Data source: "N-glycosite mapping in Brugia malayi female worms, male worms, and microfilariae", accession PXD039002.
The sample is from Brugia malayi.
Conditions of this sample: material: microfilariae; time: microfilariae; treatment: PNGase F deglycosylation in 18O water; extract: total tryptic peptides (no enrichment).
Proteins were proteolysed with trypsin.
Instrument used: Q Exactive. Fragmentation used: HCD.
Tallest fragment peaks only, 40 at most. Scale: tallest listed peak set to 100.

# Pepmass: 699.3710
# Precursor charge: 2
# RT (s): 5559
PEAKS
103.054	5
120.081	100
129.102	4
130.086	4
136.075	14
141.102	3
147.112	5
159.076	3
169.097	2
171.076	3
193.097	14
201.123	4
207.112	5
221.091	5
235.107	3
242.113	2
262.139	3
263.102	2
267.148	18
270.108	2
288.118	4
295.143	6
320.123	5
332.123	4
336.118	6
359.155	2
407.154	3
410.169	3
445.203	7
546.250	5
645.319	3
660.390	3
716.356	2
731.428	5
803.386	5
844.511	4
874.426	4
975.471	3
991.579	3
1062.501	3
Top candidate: GYDAFLASEALIK
Estimated confidence: 99%
PTMs: none
Formula: C65H100N14O20
Calculated monoisotopic mass: 1396.7238 Da
Explained intensity: 64%
Backbone bonds with an ion: 7 of 12
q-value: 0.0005
Organism: Brugia malayi
Order not shown by the fragments: G1-Y2, S8-I12
Annotation: 147.112 = y1 +K, 660.390 = y6, 731.428 = y7 +A, 844.511 = y8 +L, 991.579 = y9 +F, 221.091 = b2 +GY, 336.118 = b3 +D, 407.154 = b4 +A, 129.102 = y1-H2O, 130.086 = y1-NH3, 193.097 = a2, 159.076 = internal-AS, 270.108 = internal-ASE-H2O, 288.118 = internal-ASE, 359.155 = internal-ASEA, 120.081 = imm(F), 136.075 = imm(Y)